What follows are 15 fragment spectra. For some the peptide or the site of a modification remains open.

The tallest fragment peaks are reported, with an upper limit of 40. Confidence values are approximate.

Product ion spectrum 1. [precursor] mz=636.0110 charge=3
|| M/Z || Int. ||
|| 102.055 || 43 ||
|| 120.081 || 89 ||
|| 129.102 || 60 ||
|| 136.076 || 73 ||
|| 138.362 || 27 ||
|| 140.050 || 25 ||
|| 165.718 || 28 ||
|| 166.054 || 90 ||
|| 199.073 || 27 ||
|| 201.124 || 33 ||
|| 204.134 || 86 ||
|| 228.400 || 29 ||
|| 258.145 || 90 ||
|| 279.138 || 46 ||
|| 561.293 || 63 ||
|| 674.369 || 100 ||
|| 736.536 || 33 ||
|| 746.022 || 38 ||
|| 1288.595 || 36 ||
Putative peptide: SGLLFANTSELVIDLEGK
Estimated probability: 0.60
Runners-up: anything else, probability 0.40
Neutral mass: 1905.011 Da
Annotated peaks: {"102.055": "immonium E", "120.081": "immonium F", "129.102": "y1-H2O", "204.134": "y2", "258.145": "b3", "561.293": "y5", "674.369": "y6"}

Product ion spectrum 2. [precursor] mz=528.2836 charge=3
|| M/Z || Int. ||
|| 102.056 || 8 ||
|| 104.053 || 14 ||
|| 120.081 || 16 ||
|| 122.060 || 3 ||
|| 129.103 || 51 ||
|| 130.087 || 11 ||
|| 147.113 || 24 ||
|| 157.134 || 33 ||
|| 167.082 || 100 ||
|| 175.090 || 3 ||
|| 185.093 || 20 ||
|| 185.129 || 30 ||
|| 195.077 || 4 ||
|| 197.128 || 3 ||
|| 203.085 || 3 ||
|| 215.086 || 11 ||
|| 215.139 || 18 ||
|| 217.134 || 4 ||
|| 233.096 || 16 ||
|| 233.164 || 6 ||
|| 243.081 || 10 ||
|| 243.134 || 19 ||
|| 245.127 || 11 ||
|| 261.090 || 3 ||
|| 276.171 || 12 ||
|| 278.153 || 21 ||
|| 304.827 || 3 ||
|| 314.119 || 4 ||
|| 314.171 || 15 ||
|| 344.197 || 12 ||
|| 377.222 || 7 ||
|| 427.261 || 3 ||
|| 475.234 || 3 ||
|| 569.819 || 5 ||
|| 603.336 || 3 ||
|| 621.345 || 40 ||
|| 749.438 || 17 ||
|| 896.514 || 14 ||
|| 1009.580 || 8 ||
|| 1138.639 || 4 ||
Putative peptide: EMALELFKPFVMK
Estimated probability: 0.99
Modified residues: none; Bond coverage: 9 of 12; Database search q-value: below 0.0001; Neutral mass: 1581.829 Da; Order not fixed by the main ion series: E1-M2, A3-L4, P9-F10
Annotated peaks: {"102.056": "a1", "104.053": "immonium M", "120.081": "immonium F", "129.103": "y1-H2O", "130.087": "y1-NH3", "147.113": "y1", "233.096": "a2", "243.081": "b2-H2O", "261.090": "b2", "278.153": "y2", "314.119": "b3-H2O", "314.171": "int ALE", "344.197": "int PFV", "377.222": "y3", "475.234": "int PFVM", "569.819": "y9(2+)", "621.345": "y5", "749.438": "y6", "896.514": "y7", "1009.580": "y8", "1138.639": "y9"}

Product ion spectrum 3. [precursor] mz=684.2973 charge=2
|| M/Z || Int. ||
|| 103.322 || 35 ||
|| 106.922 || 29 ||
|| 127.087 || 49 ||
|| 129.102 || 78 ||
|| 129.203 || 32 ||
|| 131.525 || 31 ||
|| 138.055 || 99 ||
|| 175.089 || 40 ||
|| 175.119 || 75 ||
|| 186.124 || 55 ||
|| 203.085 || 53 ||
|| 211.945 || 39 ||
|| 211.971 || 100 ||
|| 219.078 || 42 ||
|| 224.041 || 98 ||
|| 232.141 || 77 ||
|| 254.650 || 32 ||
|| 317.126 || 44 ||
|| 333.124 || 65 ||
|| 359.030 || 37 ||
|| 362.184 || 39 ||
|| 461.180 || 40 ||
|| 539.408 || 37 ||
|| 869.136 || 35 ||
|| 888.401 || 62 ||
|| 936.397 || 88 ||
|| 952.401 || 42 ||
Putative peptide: AMNVAM[Oxidation]NQMEGR
Estimated probability: 0.60
Runners-up: AMNVAMNQM[Oxidation]EGR, probability 0.20; AM[Oxidation]NVAMNQMEGR, probability 0.10
Neutral mass: 1366.580 Da
Annotated peaks, assuming the first: {"175.089": "a2", "175.119": "y1", "203.085": "b2", "232.141": "y2", "317.126": "b3", "333.124": "int AM[Oxidation]N", "461.180": "int AM[Oxidation]NQ", "888.401": "y8-CH4SO", "952.401": "y8"}

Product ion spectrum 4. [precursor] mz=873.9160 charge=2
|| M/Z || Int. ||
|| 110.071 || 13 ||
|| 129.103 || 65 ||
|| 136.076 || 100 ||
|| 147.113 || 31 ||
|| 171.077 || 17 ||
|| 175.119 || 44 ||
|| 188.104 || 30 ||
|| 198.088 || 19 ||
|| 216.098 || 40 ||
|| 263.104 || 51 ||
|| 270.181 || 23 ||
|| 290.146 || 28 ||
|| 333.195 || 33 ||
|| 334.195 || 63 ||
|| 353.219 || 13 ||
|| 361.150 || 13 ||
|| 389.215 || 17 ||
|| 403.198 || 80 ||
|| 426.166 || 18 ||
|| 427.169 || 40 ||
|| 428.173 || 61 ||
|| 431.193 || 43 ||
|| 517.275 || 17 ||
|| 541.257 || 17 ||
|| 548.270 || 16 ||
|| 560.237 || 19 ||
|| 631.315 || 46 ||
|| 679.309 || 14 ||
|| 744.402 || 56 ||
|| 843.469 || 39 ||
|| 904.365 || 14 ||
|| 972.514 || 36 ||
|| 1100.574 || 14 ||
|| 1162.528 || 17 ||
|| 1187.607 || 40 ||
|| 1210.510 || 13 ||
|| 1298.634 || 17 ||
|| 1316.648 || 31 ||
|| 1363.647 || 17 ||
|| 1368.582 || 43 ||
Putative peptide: [Gln->pyro-Glu]-QYGVESQEVLNQVDR
Estimated probability: 0.99
Modified residues: cyclisation to pyroglutamate on the N-terminus; Bond coverage: 11 of 14; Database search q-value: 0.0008; Neutral mass: 1745.817 Da; Order not fixed by the main ion series: Q1-V4
Annotated peaks: {"136.076": "immonium Y", "175.119": "y1", "188.104": "int SQ-CO", "198.088": "int SQ-H2O", "216.098": "int SQ", "290.146": "y2", "389.215": "y3", "403.198": "a4", "431.193": "b4", "517.275": "y4", "560.237": "b5", "631.315": "y5", "744.402": "y6", "843.469": "y7", "904.365": "b8", "972.514": "y8", "1100.574": "y9", "1187.607": "y10", "1298.634": "y11-H2O", "1316.648": "y11"}

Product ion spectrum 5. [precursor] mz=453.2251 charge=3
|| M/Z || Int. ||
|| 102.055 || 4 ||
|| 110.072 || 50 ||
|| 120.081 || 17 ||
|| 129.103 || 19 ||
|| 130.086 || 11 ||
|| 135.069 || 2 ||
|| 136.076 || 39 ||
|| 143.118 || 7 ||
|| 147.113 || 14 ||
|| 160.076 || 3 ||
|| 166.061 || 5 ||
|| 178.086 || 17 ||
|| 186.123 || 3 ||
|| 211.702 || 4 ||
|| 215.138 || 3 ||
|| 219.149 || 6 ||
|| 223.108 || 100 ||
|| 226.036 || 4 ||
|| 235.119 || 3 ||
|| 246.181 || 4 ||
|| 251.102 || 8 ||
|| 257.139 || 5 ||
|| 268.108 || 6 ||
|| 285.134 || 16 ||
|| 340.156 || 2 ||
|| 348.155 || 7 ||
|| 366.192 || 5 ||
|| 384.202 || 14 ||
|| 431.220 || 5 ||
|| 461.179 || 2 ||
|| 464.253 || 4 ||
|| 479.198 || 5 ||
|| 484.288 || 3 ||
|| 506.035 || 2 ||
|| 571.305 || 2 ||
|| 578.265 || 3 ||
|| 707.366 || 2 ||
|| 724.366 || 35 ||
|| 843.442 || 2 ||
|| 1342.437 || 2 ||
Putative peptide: SYVFHPYSMVK
Estimated probability: 0.99
Modified residues: none; Bond coverage: 6 of 10; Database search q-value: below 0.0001; Neutral mass: 1356.653 Da; Order not fixed by the main ion series: S1-Y2, V3-F4, P6-Y7, S8-M9
Annotated peaks: {"110.072": "immonium H", "120.081": "immonium F", "129.103": "y1-H2O", "130.086": "y1-NH3", "136.076": "immonium Y", "147.113": "y1", "223.108": "a2", "235.119": "int HP", "246.181": "y2", "251.102": "b2", "257.139": "int FH-CO", "285.134": "int FH", "348.155": "int PYS", "384.202": "int VFH", "431.220": "y7(2+)", "464.253": "y4", "479.198": "int PYSM", "578.265": "int PYSMV", "724.366": "y6"}

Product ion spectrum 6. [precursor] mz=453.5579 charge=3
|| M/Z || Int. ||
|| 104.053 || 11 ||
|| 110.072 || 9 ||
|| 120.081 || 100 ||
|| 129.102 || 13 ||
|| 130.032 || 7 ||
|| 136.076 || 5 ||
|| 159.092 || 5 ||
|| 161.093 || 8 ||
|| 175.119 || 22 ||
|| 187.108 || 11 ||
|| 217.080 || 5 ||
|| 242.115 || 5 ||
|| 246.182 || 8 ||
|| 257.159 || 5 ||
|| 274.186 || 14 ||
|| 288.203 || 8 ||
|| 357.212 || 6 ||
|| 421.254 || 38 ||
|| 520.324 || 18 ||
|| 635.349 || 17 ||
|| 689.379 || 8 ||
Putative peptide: STEGTTFDVFVR
Estimated probability: 0.90
Modified residues: none; Bond coverage: 5 of 11; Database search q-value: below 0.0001; Neutral mass: 1357.652 Da; Order not fixed by the main ion series: S1-F7
Annotated peaks: {"120.081": "immonium F", "161.093": "a2", "175.119": "y1", "257.159": "y2-NH3", "274.186": "y2", "421.254": "y3", "520.324": "y4", "635.349": "y5"}

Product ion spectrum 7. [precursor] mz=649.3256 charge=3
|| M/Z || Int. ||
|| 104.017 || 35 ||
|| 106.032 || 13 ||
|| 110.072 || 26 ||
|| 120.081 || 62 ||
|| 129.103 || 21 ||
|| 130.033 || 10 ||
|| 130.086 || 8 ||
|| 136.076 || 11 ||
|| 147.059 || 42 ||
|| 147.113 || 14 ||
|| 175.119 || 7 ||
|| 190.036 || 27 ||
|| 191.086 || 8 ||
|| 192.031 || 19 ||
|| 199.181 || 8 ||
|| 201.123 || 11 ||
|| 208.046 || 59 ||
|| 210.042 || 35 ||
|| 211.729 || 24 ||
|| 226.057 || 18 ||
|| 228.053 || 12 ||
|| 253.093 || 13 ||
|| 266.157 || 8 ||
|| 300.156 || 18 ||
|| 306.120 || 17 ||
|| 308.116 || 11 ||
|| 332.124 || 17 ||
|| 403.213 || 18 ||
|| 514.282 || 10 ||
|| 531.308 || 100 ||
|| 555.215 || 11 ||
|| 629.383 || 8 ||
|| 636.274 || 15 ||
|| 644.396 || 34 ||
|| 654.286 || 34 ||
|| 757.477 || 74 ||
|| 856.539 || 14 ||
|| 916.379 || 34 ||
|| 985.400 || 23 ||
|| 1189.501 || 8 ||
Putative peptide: HDSGASVFDC[+71.0371]VLIPMRK
Estimated probability: 0.90
Neutral mass: 1944.955 Da
Annotated peaks: {"110.072": "immonium H", "120.081": "immonium F", "129.103": "y1-H2O", "130.086": "y1-NH3", "147.113": "y1", "253.093": "b2", "266.157": "y4(2+)", "514.282": "y4-NH3", "531.308": "y4", "555.215": "b6", "636.274": "b7-H2O", "644.396": "y5", "654.286": "b7", "757.477": "y6", "856.539": "y7", "916.379": "b9", "1189.501": "b11"}

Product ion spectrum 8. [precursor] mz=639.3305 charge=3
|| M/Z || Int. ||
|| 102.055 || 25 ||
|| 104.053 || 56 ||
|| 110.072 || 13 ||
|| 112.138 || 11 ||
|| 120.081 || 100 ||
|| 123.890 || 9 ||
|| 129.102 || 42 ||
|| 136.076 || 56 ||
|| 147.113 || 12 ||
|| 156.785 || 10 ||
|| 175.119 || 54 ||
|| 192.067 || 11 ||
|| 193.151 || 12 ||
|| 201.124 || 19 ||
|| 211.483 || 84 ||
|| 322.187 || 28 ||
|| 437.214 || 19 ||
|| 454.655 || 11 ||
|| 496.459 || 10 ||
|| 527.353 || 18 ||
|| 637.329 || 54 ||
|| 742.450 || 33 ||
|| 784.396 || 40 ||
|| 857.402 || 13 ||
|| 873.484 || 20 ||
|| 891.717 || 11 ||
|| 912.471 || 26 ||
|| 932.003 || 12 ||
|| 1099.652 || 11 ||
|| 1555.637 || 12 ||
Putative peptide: KSNIVSIMMQFSLFDR
Estimated probability: 0.90
Modified residues: none; Bond coverage: 6 of 15; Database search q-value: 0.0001; Neutral mass: 1914.970 Da; Order not fixed by the main ion series: K1-I7, M9-Q10, S12-L13, F14-D15
Annotated peaks: {"104.053": "immonium M", "120.081": "immonium F", "175.119": "y1", "201.124": "int SI", "437.214": "y3", "637.329": "y5", "742.450": "b7", "784.396": "y6", "873.484": "b8"}

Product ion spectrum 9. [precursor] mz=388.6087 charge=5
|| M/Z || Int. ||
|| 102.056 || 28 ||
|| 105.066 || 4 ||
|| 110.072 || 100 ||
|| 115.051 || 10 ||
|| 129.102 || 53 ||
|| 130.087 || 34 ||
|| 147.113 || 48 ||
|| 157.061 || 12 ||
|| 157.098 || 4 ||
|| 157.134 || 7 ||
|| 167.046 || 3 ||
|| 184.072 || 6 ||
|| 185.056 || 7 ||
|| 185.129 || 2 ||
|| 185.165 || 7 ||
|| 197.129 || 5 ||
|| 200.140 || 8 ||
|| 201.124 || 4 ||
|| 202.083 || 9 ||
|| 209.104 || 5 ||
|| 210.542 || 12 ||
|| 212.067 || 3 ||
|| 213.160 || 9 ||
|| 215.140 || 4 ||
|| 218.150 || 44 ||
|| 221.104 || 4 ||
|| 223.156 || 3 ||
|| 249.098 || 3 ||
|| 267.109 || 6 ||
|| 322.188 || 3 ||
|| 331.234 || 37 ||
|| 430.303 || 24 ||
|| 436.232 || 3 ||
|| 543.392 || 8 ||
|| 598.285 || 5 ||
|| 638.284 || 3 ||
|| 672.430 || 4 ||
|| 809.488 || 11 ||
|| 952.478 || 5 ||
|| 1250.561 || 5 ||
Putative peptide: SNNEHGVAHAIHELVLAK
Estimated probability: 0.90
Modified residues: none; Bond coverage: 8 of 17; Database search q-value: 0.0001; Neutral mass: 1938.007 Da; Order not fixed by the main ion series: S1-N2, N3-I11
Annotated peaks: {"102.056": "immonium E", "110.072": "immonium H", "129.102": "y1-H2O", "130.087": "y1-NH3", "147.113": "y1", "157.098": "int GV", "157.134": "int AI-CO", "184.072": "b2-H2O", "185.056": "b2-NH3", "185.129": "int AI", "185.165": "int LV-CO", "200.140": "y2-H2O", "201.124": "y2-NH3", "202.083": "b2", "209.104": "int AH", "213.160": "int LV", "218.150": "y2", "249.098": "int EH-H2O", "267.109": "int EH", "322.188": "int HAI", "331.234": "y3", "430.303": "y4", "543.392": "y5", "672.430": "y6", "809.488": "y7", "1250.561": "b12-NH3"}

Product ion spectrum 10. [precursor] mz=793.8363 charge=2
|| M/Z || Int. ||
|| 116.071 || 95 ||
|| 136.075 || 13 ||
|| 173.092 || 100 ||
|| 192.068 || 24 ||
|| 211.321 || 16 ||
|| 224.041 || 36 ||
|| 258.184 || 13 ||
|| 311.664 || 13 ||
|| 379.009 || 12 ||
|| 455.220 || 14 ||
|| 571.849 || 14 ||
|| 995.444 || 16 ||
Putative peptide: KSSDGEYEVSC[+71.0371]GTGP
Estimated probability: 0.60
Runners-up: anything else, probability 0.40
Neutral mass: 1585.658 Da
Annotated peaks: {"116.071": "y1", "136.075": "immonium Y", "173.092": "y2", "995.444": "b9"}

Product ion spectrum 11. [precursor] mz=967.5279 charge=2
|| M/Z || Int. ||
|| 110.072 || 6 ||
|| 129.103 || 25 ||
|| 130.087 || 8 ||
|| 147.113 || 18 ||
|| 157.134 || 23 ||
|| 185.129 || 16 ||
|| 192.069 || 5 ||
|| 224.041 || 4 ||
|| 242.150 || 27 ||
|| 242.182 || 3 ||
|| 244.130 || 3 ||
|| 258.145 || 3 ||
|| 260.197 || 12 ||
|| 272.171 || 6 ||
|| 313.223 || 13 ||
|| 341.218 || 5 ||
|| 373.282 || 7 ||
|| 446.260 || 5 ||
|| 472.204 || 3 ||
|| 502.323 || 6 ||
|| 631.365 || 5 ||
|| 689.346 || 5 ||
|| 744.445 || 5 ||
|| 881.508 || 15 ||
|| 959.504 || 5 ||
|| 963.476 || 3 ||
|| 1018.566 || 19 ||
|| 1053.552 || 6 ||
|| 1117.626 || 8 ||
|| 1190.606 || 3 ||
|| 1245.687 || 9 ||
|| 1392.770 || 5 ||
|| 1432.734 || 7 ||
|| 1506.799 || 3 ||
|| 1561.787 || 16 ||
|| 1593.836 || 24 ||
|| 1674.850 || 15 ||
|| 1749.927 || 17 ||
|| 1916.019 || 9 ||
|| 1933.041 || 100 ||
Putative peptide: AIGVSNFQVHHLEELLK
Estimated probability: 0.99
Modified residues: none; Bond coverage: 15 of 16; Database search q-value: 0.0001; Neutral mass: 1933.041 Da; Order not fixed by the main ion series: A1-I2
Annotated peaks: {"110.072": "immonium H", "129.103": "y1-H2O", "130.087": "y1-NH3", "147.113": "y1", "157.134": "a2", "185.129": "b2", "242.150": "b3", "244.130": "int GVS", "260.197": "y2", "313.223": "a4", "341.218": "b4", "373.282": "y3", "502.323": "y4", "631.365": "y5", "744.445": "y6", "881.508": "y7", "1018.566": "y8", "1053.552": "b10", "1117.626": "y9", "1190.606": "b11", "1245.687": "y10", "1392.770": "y11", "1432.734": "b13", "1506.799": "y12", "1561.787": "b14", "1593.836": "y13", "1674.850": "b15", "1749.927": "y15"}

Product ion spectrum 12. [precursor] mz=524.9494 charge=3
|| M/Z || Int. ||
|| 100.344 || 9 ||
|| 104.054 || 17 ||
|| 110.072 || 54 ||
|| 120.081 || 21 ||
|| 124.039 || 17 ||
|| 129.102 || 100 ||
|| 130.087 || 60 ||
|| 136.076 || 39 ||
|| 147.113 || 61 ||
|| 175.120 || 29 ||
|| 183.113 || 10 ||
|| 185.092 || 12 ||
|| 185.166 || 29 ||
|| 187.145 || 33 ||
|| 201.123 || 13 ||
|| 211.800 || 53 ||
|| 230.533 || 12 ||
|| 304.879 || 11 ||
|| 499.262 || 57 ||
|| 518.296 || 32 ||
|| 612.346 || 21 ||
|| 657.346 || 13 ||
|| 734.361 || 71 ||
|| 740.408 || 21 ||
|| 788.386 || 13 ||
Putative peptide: RVQDLQVSETIER
Estimated probability: 0.99
Modified residues: none; Bond coverage: 6 of 12; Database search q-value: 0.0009; Neutral mass: 1571.826 Da; Order not fixed by the main ion series: R1-D4, S8-E9, T10-E12
Annotated peaks: {"120.081": "b2-NH3(2+)", "175.120": "y1", "499.262": "b4", "518.296": "y4", "612.346": "b5", "734.361": "y6", "740.408": "b6"}

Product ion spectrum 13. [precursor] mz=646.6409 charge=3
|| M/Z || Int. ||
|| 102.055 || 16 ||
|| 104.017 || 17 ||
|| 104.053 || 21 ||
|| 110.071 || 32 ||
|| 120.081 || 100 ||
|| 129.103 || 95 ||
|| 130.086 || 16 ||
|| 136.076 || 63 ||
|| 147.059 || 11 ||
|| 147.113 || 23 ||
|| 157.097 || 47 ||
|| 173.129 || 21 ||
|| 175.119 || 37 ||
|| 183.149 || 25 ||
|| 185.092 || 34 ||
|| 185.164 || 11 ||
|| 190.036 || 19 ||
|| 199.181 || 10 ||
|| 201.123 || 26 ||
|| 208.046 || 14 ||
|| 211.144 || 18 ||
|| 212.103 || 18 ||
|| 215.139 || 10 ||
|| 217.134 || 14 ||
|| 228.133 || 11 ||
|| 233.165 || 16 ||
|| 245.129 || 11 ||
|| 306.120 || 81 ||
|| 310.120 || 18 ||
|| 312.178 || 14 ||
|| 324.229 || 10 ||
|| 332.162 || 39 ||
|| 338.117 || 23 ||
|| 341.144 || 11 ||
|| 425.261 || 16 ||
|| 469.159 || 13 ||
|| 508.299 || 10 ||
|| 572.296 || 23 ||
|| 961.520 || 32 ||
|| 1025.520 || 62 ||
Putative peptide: SPFIC[+71.0371]YMPNELM[+15.9949]IHR
Estimated probability: 0.90
Neutral mass: 1936.901 Da
Annotated peaks: {"102.055": "immonium E", "104.053": "immonium M", "110.071": "immonium H", "120.081": "immonium F", "136.076": "immonium Y", "157.097": "a2", "175.119": "y1", "185.092": "b2", "212.103": "int PN", "217.134": "int PF-CO", "245.129": "int PF", "310.120": "int C[+71.0371]Y-CO", "312.178": "y2", "332.162": "b3", "338.117": "int C[+71.0371]Y", "341.144": "int PNE", "425.261": "y3", "469.159": "int C[+71.0371]YM", "508.299": "y4-CH4SO", "572.296": "y4", "961.520": "y8-CH4SO", "1025.520": "y8"}

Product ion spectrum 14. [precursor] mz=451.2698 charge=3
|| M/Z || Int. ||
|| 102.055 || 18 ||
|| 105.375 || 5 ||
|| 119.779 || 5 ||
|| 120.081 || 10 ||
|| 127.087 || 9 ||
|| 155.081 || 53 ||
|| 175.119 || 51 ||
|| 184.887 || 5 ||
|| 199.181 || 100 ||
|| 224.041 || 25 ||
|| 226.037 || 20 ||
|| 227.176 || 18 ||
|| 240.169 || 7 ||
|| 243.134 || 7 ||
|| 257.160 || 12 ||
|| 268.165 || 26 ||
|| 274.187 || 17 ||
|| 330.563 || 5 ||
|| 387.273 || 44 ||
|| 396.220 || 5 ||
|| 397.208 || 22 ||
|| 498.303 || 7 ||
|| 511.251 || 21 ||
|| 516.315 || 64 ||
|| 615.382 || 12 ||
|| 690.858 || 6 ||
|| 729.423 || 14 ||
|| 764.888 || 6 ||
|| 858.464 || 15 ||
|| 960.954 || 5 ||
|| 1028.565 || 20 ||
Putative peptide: LIPGLENVEIVR
Estimated probability: 0.99
Modified residues: none; Bond coverage: 9 of 11; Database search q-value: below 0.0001; Neutral mass: 1350.788 Da; Order not fixed by the main ion series: G4-L5
Annotated peaks: {"102.055": "immonium E", "127.087": "int PG-CO", "155.081": "int PG", "175.119": "y1", "199.181": "a2", "227.176": "b2", "243.134": "int LE", "257.160": "y2-NH3", "268.165": "int IPG", "274.187": "y2", "387.273": "y3", "397.208": "int PGLE", "498.303": "y4-H2O", "511.251": "int PGLEN", "516.315": "y4", "615.382": "y5", "729.423": "y6", "858.464": "y7", "1028.565": "y9"}

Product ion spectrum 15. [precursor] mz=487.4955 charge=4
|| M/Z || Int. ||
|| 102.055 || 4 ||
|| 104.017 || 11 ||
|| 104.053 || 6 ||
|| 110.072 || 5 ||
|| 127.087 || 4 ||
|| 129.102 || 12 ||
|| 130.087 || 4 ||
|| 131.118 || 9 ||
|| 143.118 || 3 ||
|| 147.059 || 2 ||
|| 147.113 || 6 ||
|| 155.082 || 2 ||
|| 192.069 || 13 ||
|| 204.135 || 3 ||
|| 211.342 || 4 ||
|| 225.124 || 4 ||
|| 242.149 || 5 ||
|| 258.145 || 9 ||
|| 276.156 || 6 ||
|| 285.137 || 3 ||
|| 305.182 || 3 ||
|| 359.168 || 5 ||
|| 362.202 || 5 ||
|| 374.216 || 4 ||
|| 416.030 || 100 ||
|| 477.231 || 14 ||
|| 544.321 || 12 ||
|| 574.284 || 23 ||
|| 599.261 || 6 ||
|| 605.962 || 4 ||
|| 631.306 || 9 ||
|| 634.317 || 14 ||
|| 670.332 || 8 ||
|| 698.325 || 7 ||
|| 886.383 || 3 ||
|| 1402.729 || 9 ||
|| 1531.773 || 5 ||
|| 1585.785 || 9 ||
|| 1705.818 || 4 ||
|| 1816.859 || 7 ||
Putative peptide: LQC[+71.0371]EGLRVEVDSRDEK
Estimated probability: 0.90
Neutral mass: 1945.953 Da
Annotated peaks: {"102.055": "immonium E", "129.102": "y1-H2O", "130.087": "y1-NH3", "147.113": "y1", "225.124": "b2-NH3", "242.149": "b2", "258.145": "y2-H2O", "276.156": "y2", "359.168": "int DSR", "634.317": "y5", "698.325": "b6-NH3", "1402.729": "y12", "1531.773": "y13", "1705.818": "y14", "1816.859": "y15-NH3"}

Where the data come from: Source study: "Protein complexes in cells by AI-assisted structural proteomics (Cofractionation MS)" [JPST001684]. The sample derives from Bacillus subtilis subsp. subtilis str. 168. Digested with trypsin. Data were collected on Q Exactive.